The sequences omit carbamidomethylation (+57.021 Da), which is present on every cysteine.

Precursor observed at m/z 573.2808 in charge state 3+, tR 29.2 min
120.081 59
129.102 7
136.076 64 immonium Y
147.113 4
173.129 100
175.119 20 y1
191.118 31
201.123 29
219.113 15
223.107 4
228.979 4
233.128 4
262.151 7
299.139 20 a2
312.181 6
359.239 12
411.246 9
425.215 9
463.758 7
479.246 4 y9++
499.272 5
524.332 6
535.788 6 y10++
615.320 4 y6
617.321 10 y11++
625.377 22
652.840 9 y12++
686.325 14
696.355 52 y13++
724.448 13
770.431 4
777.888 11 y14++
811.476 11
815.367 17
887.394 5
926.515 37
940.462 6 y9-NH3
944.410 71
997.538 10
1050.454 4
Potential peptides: {"YYSAYLGERPTGNAR": 0.99}
Formula: C76H112N22O24
Calculated mass: 1716.8220 Da
Precursor error: -0.8 ppm
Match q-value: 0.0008
Precursor neutral mass: 1716.821 Da

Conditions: Sample conditions: organism: Metallosphaera javensis and Candidatus Micrarchaeota ARM-1; material: whole cells; treatment: co-culture with symbiont ARM-1. The proteins were cleaved with trypsin. Instrument: Orbitrap Exploris 480 (fragmentation by HCD).